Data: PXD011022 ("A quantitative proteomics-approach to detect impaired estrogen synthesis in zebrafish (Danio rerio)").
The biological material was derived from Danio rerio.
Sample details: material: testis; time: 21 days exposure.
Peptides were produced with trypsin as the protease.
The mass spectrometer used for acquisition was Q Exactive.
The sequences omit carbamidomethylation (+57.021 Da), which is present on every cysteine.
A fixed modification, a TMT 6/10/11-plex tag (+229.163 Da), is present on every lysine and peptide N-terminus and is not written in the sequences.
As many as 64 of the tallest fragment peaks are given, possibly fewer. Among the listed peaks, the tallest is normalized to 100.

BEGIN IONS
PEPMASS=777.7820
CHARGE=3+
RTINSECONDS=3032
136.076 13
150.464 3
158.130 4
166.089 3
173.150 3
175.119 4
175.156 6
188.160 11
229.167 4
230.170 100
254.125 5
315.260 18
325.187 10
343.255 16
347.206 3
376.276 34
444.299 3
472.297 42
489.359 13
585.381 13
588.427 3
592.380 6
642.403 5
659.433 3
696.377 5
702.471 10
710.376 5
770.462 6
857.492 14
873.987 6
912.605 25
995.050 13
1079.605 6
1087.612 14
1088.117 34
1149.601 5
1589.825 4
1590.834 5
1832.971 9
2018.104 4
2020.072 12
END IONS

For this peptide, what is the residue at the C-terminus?
K, that is, lysine.

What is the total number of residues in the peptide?
16 amino acid residues.

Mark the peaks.
230.17	cleaved tag
472.30	b2
376.28	y1
912.61	y6
315.26	a1
343.26	b1
857.49	b6
585.38	b3
489.36	y2
136.08	Imm-Y
995.05	y15 2+
702.47	y4
325.19	internal PLN
770.46	b5
873.99	y13 2+
1149.60	b8
642.40	b4
710.38	b10 2+
588.43	y3
444.30	a2

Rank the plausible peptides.
IEIGQSYENRPLNVLK (prob. 0.99)

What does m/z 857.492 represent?
Assignment for m/z 857.492: b6, i.e. the first 6 residues (IEIGQS), charge 1+.

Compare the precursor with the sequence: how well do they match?
Computed m/z 777.7861, giving -5.2 ppm error.